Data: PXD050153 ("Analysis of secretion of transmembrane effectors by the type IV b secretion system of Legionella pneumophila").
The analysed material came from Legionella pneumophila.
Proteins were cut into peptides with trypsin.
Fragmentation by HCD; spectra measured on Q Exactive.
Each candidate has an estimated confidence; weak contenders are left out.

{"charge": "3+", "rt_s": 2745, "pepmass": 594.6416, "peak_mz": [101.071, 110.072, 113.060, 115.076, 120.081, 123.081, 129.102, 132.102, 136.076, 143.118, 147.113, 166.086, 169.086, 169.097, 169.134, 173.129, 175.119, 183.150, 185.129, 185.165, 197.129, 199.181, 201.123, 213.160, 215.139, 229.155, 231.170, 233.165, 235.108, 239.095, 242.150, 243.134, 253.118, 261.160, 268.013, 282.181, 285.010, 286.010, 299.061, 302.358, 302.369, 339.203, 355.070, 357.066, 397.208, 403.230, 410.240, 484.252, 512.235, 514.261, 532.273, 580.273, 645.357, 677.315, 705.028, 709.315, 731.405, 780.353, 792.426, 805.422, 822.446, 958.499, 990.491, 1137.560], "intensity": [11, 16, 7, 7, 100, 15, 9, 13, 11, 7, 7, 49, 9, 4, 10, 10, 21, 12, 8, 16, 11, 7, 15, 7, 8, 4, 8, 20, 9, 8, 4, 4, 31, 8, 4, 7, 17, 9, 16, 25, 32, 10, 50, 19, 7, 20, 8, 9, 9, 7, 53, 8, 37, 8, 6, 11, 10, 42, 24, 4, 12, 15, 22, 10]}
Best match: DDVLHEAPIFIEIDR
Assignment confidence: confident
Calculated mass: 1780.8996 Da
Mass error: +1.9 ppm
Share of listed intensity explained: 38%
Backbone bonds with an ion: 8 of 14
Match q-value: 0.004
Observed mass: 1780.903 Da
Residues the ladder does not order: D1-H5, P8-I9, I13-D14
Peak assignments:
Imm-H 110.072
Imm-F 120.081
y(1) 175.119
internal-API 282.181
y(3) 403.230
y(4)-H2O 514.261
y(4) 532.273
b(5) 580.273
y(5) 645.357
b(6) 709.315
b(7) 780.353
y(6) 792.426
b(9) 990.491
b(10) 1137.560